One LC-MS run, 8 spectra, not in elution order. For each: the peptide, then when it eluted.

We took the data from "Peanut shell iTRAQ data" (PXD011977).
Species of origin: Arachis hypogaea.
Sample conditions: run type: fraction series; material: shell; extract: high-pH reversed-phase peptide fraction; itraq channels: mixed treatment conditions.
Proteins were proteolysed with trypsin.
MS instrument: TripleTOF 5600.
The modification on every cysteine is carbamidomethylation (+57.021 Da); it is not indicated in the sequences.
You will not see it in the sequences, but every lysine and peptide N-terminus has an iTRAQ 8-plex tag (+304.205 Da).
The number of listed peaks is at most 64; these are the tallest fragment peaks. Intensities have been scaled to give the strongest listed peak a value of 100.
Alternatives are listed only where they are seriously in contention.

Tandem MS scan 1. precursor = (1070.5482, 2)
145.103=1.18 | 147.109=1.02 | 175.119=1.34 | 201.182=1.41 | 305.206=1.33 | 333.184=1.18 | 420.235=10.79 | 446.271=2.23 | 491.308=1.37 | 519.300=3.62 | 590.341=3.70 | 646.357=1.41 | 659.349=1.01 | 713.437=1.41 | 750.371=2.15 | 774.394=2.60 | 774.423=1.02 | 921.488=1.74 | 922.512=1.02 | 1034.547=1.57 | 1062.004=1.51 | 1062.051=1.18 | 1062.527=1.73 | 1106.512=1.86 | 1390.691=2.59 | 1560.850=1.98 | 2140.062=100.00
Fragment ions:
y(1) 175.119
y(3) 333.184
b(1) 420.235
y(4) 446.271
a(2) 491.308
b(2) 519.300
b(3) 590.341
y(6) 646.357
b(4) 750.371
y(8) 774.423
y(9) 921.488
y(10) 1034.547
precursor-17^2 1062.004
b(8) 1106.512
y(14) 1390.691
precursor 2140.062
Peptide call: DVACGGNQLFGAAEIASR
Certainty: firm
Close rivals: none
tR = 26.6 min

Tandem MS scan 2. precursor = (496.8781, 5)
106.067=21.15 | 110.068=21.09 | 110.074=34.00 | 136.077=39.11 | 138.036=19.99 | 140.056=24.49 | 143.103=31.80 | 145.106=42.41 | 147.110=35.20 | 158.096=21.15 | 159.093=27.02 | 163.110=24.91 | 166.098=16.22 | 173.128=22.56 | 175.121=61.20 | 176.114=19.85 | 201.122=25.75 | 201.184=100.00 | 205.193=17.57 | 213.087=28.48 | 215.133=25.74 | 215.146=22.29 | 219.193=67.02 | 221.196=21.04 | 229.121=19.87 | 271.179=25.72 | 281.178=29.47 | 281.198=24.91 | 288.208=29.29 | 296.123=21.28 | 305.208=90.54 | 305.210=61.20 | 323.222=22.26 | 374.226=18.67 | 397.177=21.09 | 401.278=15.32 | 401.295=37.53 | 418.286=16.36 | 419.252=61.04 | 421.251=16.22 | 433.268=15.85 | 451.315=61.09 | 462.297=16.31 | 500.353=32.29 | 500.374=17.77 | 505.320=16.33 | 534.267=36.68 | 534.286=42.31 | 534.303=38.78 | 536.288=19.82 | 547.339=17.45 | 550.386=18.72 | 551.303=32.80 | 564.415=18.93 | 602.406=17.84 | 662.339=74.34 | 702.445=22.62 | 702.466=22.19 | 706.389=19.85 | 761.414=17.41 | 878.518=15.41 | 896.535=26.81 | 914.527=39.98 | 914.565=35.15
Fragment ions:
y(1) 175.121
y(2)-17 271.179
y(2) 288.208
tag ion 305.210
y(3) 401.295
b(1) 419.252
y(4) 500.353
b(2) 534.286
b(3) 662.339
y(6) 702.445
b(4) 761.414
y(8)-18 896.535
y(8) 914.527
Peptide call: NDQVELMKPDTTVILR
Certainty: firm
Close rivals: none
tR = 23.9 min

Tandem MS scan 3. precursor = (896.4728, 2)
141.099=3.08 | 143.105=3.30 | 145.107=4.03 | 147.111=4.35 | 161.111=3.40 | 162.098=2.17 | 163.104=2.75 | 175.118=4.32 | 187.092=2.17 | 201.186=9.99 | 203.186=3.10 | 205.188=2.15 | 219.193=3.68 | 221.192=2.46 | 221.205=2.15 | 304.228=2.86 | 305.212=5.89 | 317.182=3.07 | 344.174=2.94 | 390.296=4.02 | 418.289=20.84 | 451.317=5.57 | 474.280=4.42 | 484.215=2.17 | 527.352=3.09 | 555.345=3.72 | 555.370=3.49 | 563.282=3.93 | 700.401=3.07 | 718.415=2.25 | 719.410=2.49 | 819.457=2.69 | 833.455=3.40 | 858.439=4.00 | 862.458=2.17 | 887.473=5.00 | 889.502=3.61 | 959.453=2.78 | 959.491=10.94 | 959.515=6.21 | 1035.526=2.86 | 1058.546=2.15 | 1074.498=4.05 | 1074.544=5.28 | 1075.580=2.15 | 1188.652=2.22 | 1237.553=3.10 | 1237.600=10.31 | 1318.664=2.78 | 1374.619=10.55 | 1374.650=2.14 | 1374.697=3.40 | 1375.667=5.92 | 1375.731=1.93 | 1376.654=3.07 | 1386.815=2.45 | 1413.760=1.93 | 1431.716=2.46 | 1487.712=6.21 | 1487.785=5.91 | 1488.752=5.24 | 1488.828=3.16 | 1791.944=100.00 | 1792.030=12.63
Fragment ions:
y(1) 175.118
tag ion 305.212
y(2)-17 344.174
a(1) 390.296
b(1) 418.289
y(3) 474.280
a(2) 527.352
b(2) 555.345
b(3)-18 700.401
b(3) 718.415
b(4) 833.455
y(7) 858.439
precursor-18^2 887.473
y(8) 959.491
b(6) 1035.526
b(7)-18 1074.544
y(10) 1237.600
b(9) 1318.664
y(11) 1374.650
b(10)-18 1413.760
b(10) 1431.716
Peptide call: IHYDTTGPEIWR
Certainty: firm
Close rivals: none
tR = 18.2 min

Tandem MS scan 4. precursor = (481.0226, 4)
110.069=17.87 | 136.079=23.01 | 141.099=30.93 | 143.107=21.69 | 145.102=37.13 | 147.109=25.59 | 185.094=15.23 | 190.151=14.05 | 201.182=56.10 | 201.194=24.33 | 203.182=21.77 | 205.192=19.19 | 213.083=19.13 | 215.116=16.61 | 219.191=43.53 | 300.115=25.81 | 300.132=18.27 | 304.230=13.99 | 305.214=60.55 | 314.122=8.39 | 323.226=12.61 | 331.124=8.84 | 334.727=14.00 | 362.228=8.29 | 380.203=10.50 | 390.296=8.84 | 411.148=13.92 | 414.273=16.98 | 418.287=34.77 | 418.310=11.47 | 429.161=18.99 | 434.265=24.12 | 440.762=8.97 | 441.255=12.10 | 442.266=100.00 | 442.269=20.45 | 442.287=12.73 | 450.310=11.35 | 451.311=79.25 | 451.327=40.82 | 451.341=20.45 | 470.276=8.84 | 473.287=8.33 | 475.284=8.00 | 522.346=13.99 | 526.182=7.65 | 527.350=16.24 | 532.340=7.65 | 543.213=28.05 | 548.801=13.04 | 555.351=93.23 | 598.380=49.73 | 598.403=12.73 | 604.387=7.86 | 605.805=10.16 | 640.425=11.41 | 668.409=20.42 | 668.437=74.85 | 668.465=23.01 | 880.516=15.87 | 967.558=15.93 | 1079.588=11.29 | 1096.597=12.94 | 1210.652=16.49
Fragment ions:
immonium H 110.069
tag ion 305.214
internal SEN 331.124
b(3)^2 334.727
a(1) 414.273
internal PDSE 429.161
b(5)^2 440.762
b(1) 442.269
y(1) 451.311
b(7)^2 548.801
b(2) 555.351
y(2) 598.380
b(3) 668.437
b(5) 880.516
b(6) 967.558
b(7) 1096.597
b(8) 1210.652
Peptide call: HLLPDSENIFK
Certainty: firm
Close rivals: none
tR = 22.4 min

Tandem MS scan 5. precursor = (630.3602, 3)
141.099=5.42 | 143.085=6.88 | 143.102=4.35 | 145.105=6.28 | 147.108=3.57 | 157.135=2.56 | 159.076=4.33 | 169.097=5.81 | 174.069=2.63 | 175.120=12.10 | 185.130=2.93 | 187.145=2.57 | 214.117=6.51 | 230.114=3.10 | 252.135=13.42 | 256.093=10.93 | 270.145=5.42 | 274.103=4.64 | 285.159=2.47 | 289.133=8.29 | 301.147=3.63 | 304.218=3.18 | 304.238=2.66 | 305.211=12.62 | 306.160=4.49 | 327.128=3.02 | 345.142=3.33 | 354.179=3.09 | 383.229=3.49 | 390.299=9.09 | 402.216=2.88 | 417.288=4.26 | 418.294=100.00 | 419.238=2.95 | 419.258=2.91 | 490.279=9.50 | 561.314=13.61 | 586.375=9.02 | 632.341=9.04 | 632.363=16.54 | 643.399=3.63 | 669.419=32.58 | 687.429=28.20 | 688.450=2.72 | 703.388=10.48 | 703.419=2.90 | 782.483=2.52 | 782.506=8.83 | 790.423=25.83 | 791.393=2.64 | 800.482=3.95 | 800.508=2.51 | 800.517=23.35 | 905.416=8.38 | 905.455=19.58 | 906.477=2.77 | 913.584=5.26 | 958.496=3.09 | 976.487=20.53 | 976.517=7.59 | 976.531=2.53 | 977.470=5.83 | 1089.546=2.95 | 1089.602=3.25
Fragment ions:
internal SA 159.076
internal PA 169.097
y(1) 175.120
internal AAA 214.117
internal SAA 230.114
internal PAT-18 252.135
internal ADS-18 256.093
internal PAT 270.145
internal ADS 274.103
y(2)-17 289.133
internal SAAA 301.147
tag ion 305.211
y(2) 306.160
internal ADSA 345.142
internal PATL 383.229
a(1) 390.299
y(3)-17 402.216
b(1) 418.294
y(3) 419.238
y(4) 490.279
y(5) 561.314
b(3) 586.375
y(6) 632.363
b(4)-18 669.419
b(4) 687.429
y(7) 703.388
b(5)-18 782.506
y(8) 790.423
b(5) 800.517
y(9) 905.455
y(10)-18 958.496
y(10) 976.487
Peptide call: IPATLIADSAAAALMR
Certainty: firm
Close rivals: none
tR = 55.6 min

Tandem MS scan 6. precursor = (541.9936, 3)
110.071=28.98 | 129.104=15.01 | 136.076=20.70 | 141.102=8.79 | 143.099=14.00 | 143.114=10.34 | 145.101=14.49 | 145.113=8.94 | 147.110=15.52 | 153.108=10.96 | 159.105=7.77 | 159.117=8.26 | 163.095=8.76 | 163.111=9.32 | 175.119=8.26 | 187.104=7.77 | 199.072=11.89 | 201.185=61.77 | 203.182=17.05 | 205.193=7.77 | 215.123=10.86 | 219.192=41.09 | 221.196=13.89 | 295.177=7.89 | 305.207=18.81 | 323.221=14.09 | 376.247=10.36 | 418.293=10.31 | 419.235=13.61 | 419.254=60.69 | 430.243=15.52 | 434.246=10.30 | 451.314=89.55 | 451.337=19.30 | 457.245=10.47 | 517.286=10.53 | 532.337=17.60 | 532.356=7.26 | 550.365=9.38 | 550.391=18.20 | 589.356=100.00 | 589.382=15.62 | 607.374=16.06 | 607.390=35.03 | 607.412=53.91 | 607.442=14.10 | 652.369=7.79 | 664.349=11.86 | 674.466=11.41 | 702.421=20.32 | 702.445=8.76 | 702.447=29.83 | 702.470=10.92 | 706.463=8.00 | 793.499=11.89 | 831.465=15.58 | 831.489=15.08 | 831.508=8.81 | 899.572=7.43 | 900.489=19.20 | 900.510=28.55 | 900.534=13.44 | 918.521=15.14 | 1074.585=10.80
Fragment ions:
b(1) 419.254
y(1) 451.314
b(2) 532.337
y(2) 550.391
b(3) 589.356
y(3) 607.412
b(4) 702.445
y(4) 706.463
y(5) 793.499
b(5) 831.489
b(6)-18 900.510
b(6) 918.521
Peptide call: NIGLESVGVK
Certainty: firm
Close rivals: none
tR = 16.9 min

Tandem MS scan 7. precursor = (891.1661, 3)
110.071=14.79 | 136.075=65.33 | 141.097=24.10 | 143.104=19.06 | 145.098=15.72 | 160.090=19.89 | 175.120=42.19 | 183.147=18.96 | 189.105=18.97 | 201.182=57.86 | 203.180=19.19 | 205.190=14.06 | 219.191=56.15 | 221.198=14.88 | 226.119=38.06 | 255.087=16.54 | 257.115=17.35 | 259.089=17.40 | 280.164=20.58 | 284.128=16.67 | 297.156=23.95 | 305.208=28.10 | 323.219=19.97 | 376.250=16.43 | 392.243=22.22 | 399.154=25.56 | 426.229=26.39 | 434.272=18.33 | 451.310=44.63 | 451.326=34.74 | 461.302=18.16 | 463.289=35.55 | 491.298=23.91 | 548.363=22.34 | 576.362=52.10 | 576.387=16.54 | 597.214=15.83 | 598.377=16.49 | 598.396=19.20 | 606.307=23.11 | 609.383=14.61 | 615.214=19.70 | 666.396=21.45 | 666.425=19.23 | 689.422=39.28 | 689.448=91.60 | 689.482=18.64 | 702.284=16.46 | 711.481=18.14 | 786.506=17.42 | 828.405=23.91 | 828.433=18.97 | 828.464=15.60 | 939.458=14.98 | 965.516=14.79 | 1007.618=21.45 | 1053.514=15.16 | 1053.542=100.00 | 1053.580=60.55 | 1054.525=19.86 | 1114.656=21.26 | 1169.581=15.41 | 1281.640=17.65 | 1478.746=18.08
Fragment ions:
immonium Y 136.075
y(1) 175.120
b(1) 392.243
b(2) 463.289
a(3) 548.363
b(3) 576.362
b(4) 689.448
b(5) 786.506
y(7) 828.433
y(8)-17 939.458
y(9) 1053.542
b(8) 1114.656
y(11) 1281.640
Peptide call: SAILPLSQYLLDPQTQAQQPR
Certainty: firm
Close rivals: none
tR = 48.9 min

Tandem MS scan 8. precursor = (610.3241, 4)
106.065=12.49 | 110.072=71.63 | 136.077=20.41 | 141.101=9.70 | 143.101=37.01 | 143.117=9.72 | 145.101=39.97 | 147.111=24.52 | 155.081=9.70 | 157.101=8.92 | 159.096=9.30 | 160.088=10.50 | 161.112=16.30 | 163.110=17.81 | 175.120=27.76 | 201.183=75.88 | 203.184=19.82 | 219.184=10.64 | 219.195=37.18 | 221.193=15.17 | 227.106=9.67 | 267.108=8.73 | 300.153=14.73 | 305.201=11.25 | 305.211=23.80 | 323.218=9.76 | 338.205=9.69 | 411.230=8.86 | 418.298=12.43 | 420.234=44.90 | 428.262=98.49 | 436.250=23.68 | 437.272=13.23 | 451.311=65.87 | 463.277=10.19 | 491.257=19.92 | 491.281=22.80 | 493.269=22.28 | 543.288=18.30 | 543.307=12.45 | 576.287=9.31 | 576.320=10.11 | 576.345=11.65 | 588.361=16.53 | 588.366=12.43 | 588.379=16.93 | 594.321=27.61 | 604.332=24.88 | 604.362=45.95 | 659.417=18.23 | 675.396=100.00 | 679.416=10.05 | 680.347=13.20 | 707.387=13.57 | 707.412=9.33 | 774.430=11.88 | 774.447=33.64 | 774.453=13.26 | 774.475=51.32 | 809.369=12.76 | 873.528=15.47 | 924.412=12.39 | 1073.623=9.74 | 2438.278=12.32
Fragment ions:
immonium H 110.072
y(1) 175.120
tag ion 305.211
y(4)-17 411.230
y(4) 428.262
b(1) 436.250
b(2) 493.269
y(5) 543.288
b(3)-18 576.320
b(3) 594.321
b(7)-18^2 675.396
y(6) 680.347
b(4) 707.412
y(8) 924.412
precursor 2438.278
Peptide call: MGTLIDKFDEHDGPVR
Certainty: firm
Close rivals: none
tR = 27.9 min